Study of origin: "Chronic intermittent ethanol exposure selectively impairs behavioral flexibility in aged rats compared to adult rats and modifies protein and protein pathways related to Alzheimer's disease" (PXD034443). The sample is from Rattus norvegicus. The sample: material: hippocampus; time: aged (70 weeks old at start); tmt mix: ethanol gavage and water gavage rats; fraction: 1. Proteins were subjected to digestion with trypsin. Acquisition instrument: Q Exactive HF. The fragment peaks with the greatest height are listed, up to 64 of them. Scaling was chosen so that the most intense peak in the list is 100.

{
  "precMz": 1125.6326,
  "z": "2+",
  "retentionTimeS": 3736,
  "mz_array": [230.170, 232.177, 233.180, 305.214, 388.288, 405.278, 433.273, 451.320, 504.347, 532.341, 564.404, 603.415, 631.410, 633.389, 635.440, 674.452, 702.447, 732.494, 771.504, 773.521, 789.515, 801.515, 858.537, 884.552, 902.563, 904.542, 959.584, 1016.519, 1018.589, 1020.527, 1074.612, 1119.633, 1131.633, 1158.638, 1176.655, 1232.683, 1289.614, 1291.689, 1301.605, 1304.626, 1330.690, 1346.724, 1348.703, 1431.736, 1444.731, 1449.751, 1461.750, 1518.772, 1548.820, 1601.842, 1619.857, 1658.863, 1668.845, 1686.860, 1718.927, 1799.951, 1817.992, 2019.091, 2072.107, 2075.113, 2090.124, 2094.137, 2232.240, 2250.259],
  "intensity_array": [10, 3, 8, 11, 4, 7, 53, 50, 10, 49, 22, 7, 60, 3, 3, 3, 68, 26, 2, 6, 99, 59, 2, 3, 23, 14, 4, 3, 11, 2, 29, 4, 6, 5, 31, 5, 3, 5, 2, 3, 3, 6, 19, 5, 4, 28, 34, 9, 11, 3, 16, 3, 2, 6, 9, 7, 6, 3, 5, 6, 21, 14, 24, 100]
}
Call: [+304.2071]-QVVAVTGDGTNDGPALK[+304.2071] 0.99
Formula: C85[13C]14H166N22[15N]4O32
Precursor error: -0.3 ppm
Intensity explained: 89%
Bond coverage: 16 of 16
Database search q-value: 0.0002
Stretches of unproven order: none
Peaks accounted for: {"451.32": "y1", "564.40": "y2", "635.44": "y3", "732.49": "y4", "789.52": "y5", "904.54": "y6", "1018.59": "y7", "1119.63": "y8", "1176.66": "y9", "1291.69": "y10", "1348.70": "y11", "1449.75": "y12", "1548.82": "y13", "1619.86": "y14", "1718.93": "y15", "1817.99": "y16", "433.27": "b1", "532.34": "b2", "631.41": "b3", "702.45": "b4", "801.52": "b5", "902.56": "b6", "959.58": "b7", "1074.61": "b8", "1131.63": "b9", "1232.68": "b10", "1346.72": "b11", "1461.75": "b12", "1518.77": "b13", "1686.86": "b15", "1799.95": "b16", "1158.64": "y9-18", "1330.69": "y11-18", "1431.74": "y12-18", "1601.84": "y14-18", "884.55": "b6-18", "1444.73": "b12-17", "1668.85": "b15-18", "405.28": "a1", "504.35": "a2", "603.42": "a3", "674.45": "a4", "773.52": "a5", "1658.86": "a15", "2250.26": "parent", "305.21": "cleaved tag"}